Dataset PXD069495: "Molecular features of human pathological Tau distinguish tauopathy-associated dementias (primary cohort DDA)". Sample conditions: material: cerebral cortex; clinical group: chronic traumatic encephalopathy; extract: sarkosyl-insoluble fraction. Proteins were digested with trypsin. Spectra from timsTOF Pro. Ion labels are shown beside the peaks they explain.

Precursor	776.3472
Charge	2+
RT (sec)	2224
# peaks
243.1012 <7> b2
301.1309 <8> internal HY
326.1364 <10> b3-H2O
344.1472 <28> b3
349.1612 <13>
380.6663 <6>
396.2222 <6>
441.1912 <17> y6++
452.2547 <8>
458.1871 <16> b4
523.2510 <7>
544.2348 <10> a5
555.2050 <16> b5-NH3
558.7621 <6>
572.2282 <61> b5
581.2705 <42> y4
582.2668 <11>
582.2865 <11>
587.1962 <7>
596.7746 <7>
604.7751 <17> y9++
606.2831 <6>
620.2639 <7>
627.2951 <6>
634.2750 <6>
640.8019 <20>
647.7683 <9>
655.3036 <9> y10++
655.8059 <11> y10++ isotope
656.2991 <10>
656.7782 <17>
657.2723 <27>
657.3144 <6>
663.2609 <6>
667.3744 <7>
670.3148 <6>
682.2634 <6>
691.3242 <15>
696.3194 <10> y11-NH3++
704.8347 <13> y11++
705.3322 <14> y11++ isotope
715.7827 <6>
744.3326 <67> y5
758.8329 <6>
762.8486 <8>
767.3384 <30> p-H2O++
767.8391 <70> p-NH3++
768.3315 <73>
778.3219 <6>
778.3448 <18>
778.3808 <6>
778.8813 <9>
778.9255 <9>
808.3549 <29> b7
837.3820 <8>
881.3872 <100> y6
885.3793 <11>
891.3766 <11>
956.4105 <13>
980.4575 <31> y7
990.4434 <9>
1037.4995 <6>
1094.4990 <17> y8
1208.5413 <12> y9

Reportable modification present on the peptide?
Yes, it is modified: formylation on the N-terminus.

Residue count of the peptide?
The peptide is 12 residues long.

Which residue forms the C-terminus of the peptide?
Arginine (R)

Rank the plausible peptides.
(fo)-DVTNNVHYENYR (0.85)

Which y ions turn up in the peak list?
y4, y5, y6, y7, y8, y9, y10 and y11.